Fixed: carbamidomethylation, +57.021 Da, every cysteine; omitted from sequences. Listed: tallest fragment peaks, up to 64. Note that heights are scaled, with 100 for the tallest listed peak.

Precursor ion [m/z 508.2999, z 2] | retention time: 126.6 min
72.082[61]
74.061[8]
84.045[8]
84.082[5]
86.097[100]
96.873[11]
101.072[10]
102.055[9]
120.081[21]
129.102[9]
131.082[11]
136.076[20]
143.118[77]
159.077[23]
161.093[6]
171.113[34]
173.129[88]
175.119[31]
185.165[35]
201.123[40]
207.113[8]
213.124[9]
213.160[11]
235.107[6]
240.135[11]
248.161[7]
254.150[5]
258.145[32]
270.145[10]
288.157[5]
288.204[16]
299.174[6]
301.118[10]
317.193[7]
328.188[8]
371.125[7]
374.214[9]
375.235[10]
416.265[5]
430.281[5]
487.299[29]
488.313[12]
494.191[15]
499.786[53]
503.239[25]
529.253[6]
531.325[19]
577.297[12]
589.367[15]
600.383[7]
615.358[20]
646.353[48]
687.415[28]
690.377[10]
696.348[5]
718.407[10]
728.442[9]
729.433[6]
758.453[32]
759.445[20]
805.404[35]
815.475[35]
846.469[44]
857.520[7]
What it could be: {"SAVASLLAQR": 0.90, "SLSLQALQR": 0.05}
More than one peptide fits the precursor and some of the fragments.
Intensity explained: 35%
Backbone bonds with an ion: 7 of 9
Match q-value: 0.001
Neutral mass: 1014.585 Da
Peak annotations, taking the likeliest candidate:
72.08,imm. V
84.05,imm. Q-NH3
86.10,imm. L/I
101.07,imm. Q
131.08,a2
159.08,b2
175.12,y1
240.14,b3-H2O
258.15,b3
374.21,y3
487.30,y4
499.79,prec-NH3²⁺
600.38,y5
687.42,y6
758.45,y7
857.52,y8
Another precursor seems to contribute: VIDISSDLR, 2+, precursor 509.28. Ions: b2 213.16, y2 288.20, b3 328.19, y5 577.30, y6 690.38, y7 805.40

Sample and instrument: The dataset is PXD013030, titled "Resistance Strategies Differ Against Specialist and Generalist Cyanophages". enzyme=trypsin. Instrument: Q Exactive (fragmentation by HCD).